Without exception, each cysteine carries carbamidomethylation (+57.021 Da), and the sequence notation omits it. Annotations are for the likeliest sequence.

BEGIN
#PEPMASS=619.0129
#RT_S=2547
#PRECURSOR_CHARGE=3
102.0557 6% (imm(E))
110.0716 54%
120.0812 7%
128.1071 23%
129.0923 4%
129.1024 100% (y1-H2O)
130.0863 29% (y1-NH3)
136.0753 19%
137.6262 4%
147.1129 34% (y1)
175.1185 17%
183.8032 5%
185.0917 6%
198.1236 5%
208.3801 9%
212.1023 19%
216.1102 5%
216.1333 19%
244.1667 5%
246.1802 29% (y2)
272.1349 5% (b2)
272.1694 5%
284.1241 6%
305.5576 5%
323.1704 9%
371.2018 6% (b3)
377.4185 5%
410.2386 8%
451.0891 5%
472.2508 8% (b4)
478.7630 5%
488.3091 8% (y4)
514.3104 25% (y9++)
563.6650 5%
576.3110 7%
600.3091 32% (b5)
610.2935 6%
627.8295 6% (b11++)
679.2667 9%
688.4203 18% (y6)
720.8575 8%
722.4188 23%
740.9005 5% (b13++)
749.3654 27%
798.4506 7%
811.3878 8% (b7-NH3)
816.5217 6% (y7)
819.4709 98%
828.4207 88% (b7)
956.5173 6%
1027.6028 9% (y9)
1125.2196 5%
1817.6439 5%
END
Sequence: RDVTQLDPNKSLLEVK, high, 99%
Theoretical neutral mass: 1854.0211 Da
Mass error: -2.3 ppm
Share of listed intensity explained: 48%
Cleavages seen: 12 of 15
Protein match: FAS-associated factor 1 (FAF1, Q9UNN5)
Position in protein: 622-637
Taxon: Homo sapiens
Residues whose order the peaks leave open: R1-D2, L6-D7, P8-N9

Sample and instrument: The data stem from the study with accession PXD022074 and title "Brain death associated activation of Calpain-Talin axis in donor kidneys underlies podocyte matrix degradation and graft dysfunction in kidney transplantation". Taxon: Homo sapiens. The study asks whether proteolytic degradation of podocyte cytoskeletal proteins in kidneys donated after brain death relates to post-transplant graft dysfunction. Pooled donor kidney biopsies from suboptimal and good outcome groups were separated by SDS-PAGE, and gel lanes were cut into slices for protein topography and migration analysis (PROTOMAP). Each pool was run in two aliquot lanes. Recorded for this sample: run type: fraction series; material: kidney cortex biopsy, pooled; fraction: gel slice 10. Enzyme: trypsin. The instrument was Q Exactive HF.